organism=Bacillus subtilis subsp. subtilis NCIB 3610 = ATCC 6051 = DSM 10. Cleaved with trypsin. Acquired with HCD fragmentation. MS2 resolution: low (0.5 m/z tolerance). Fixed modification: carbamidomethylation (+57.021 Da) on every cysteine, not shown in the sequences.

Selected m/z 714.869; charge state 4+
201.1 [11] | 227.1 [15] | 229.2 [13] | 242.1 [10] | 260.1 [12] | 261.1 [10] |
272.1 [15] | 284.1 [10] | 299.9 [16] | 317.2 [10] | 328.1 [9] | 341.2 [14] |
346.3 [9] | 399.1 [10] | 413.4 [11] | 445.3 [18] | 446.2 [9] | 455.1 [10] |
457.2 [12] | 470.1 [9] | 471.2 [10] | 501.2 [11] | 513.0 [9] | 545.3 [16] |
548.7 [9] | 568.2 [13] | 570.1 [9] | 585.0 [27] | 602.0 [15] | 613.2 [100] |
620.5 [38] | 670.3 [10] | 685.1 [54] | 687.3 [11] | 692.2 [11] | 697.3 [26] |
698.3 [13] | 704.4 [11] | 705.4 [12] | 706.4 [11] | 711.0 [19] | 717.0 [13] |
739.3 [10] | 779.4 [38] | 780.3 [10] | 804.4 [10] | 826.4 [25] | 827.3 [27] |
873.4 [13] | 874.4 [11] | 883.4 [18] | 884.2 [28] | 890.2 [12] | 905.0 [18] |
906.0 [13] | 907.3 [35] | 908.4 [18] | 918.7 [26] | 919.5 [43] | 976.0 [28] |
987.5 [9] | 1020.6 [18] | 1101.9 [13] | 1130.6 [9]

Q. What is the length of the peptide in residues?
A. The peptide has 26 residues.

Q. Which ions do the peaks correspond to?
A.
mz,ion
317.2,y3
501.2,b4
545.3,y5
585.0,b10++
613.2,b17+++
620.5,b11++
685.1,b12++
692.2,y6
697.3,b6-NH3
698.3,b6-NH3 iso1
779.4,y7
780.3,y7 iso1
826.4,b15++
883.4,b16++
907.3,y8
908.4,y8 iso1
1020.6,y9

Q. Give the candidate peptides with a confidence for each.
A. NRDDGRVEILAEGPENALQSFVEAVK
Certainty: 0.99

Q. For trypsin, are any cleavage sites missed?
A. 2; cleavage was missed after R2 and R6.